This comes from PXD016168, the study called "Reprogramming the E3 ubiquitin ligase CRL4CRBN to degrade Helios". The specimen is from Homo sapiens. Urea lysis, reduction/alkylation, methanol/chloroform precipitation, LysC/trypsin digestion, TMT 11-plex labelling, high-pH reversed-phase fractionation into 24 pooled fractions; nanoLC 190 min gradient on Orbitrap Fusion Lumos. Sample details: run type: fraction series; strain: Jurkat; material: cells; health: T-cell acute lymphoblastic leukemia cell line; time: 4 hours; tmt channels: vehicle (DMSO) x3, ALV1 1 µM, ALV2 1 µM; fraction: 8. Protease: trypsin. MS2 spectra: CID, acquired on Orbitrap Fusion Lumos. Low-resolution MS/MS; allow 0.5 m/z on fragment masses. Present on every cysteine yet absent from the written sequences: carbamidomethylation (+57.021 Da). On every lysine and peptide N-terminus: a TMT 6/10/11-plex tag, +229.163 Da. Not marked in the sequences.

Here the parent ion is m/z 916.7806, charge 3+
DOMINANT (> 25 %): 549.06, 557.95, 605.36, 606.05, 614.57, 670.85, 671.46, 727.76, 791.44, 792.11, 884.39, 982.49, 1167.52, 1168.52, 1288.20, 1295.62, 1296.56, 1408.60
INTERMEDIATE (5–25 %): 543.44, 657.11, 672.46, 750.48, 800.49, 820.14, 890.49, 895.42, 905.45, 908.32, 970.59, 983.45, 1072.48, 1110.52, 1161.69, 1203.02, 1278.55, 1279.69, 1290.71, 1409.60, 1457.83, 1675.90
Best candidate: ICNICHSLLIQGQSCETCGIR (very high)
Mods: only the fixed ones
Molecular formula: C109[13C]4H191N34[15N]O36S4
Mass error: +0.8 ppm
Matched intensity: 64%
Backbone bonds with an ion: 11 of 20
From protein: Non-structural maintenance of chromosomes element 1 homolog (NSMCE1, Q8WV22)
Residues: 190-210
Organism: Homo sapiens
Peak annotations:
606.05: y5
895.42: y7
982.49: y8
1110.52: y9
1167.52: y10
1295.62: y11
1408.60: y12
890.49: b5
557.95: b7(2+)
614.57: b8(2+)
670.85: b9(2+)
727.76: b10(2+)
791.44: b11(2+)
820.14: b12(2+)
884.39: b13(2+)
1072.48: b16(2+)
1203.02: b18(2+)
1278.55: y11-NH3 or b20-H2O(2+)
983.45: y8+i
1168.52: y10+i
1296.56: y11+i
1409.60: y12+i